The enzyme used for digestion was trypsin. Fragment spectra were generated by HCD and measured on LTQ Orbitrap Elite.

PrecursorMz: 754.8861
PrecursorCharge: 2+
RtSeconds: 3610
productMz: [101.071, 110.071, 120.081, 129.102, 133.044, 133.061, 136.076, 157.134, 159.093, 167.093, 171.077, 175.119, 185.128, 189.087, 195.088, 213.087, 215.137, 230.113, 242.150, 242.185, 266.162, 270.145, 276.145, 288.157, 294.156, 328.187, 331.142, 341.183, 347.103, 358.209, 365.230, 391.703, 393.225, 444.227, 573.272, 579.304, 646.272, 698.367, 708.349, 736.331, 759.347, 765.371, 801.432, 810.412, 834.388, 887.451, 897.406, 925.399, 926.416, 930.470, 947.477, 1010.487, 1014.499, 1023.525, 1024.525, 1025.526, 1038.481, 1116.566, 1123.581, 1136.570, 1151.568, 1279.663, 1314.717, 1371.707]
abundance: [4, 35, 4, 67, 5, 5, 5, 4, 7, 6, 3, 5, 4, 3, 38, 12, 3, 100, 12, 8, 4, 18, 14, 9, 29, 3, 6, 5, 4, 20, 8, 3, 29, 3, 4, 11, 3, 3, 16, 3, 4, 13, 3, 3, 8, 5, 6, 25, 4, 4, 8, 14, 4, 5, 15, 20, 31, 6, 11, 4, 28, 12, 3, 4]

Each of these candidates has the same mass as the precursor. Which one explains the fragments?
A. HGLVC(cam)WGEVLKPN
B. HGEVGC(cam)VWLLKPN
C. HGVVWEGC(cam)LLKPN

C, i.e. HGVVWEGC(cam)LLKPN. Matched b and y ions stand at 8 for A, 9 for B and 16 for C.

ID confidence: 0.99
Labelled peaks: 110.07 (Imm-H); 133.04 (Imm-C(cam)); 133.06 (y1+); 159.09 (Imm-W); 167.09 (a2+); 195.09 (b2+); 213.09 (y2-NH3+); 230.11 (y2+); 242.19 (int LK); 266.16 (a3+); 276.15 (b3-H2O+); 294.16 (b3+); 331.14 (int GC(cam)L); 341.18 (y3-NH3+); 347.10 (int EGC(cam)); 358.21 (y3+); 365.23 (a4+); 393.23 (b4+); 444.23 (int GC(cam)LL); 579.30 (b5+); 708.35 (b6+); 765.37 (b7+); 801.43 (y7+); 897.41 (a8+); 925.40 (b8+); 930.47 (y8+); 1010.49 (a9+); 1038.48 (b9+); 1151.57 (b10+); 1279.66 (b11+); 1371.71 (y12+)